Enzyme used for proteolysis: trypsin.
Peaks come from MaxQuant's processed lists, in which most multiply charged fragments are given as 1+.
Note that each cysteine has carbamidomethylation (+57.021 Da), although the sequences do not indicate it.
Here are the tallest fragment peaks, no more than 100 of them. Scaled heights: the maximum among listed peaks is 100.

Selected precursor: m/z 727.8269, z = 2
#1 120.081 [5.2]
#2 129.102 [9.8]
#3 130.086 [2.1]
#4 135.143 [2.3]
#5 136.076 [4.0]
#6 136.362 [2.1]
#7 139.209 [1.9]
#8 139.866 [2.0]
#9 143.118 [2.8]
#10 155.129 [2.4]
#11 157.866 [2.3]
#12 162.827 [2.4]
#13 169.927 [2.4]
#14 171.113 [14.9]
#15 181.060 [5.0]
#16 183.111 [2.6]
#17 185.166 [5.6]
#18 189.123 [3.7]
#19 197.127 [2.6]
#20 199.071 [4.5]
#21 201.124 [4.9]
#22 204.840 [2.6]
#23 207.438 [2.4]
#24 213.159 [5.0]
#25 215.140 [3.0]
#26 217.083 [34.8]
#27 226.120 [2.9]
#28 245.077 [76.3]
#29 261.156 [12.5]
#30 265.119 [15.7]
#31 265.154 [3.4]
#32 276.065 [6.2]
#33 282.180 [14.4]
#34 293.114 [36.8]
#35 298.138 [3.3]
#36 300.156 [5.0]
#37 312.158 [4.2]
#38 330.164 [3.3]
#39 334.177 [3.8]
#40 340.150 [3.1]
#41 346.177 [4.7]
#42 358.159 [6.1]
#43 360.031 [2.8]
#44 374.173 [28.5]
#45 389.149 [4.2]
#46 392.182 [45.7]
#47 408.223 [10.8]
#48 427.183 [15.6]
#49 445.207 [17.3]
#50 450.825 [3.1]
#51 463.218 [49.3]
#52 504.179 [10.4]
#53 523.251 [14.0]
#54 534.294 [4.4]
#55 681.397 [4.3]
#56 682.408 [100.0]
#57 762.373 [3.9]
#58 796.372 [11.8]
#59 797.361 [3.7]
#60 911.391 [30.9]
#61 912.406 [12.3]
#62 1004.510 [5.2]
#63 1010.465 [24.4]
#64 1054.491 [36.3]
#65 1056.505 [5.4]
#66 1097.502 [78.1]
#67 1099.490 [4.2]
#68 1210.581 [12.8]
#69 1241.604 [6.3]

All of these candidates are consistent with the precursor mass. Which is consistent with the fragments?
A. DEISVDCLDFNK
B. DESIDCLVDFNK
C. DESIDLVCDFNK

A, namely DEISVDCLDFNK. Count the b and y ions that match: 10 for A, 6 for B and 6 for C.

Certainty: very high, 99%
Fragment ions: imm F 120.081, y1-H2O+ 129.102, y1-NH3+ 130.086, a2+ 217.083, b2+ 245.077, y2+ 261.156, a3+ 330.164, b3-H2O+ 340.150, b3+ 358.159, int(DCL) 389.149, y3+ 408.223, b4-H2O+ 427.183, int(DCLD) 504.179, y4+ 523.251, y6+ 796.372, y7+ 911.391, y8+ 1010.465, y9+ 1097.502, y10+ 1210.581